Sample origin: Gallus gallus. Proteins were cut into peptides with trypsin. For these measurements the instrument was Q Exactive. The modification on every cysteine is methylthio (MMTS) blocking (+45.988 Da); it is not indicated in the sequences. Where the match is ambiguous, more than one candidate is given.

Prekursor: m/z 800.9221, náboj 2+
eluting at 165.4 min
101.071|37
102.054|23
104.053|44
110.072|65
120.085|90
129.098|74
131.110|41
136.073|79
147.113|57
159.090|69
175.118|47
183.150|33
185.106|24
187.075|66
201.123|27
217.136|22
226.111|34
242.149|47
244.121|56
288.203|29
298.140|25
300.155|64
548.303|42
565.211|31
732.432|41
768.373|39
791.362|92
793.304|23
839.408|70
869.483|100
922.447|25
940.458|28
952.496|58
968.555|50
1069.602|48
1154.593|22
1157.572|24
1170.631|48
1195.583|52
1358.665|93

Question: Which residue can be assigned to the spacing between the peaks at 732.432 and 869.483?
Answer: The peaks are 137.051 apart, matching histidine (H) with residue mass 137.059.

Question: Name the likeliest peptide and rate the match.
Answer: EGLMTTVHAITATQK (99%)

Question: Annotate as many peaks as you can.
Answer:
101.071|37 immonium Q
102.054|23 a1
104.053|44 immonium M
110.072|65 immonium H
120.085|90 ?
129.098|74 ?
131.110|41 ?
136.073|79 ?
147.113|57 y1
159.090|69 ?
175.118|47 ?
183.150|33 ?
185.106|24 ?
187.075|66 b2
201.123|27 ?
217.136|22 ?
226.111|34 ?
242.149|47 ?
244.121|56 ?
288.203|29 ?
298.140|25 ?
300.155|64 b3
548.303|42 y5
565.211|31 ?
732.432|41 y7
768.373|39 ?
791.362|92 ?
793.304|23 ?
839.408|70 ?
869.483|100 y8
922.447|25 b9-H2O
940.458|28 b9
952.496|58 ?
968.555|50 y9
1069.602|48 y10
1154.593|22 b11
1157.572|24 ?
1170.631|48 y11
1195.583|52 ?
1358.665|93 ?

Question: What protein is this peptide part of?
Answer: Glyceraldehyde-3-phosphate dehydrogenase (GAPDH, P00356), residues 170 to 184.

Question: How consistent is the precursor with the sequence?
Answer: m/z calculated: 800.9218. Resulting error: +0.4 ppm.

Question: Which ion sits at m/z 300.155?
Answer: What appears at m/z 300.155 is b3, namely the first 3 residues (EGL), charge 1+.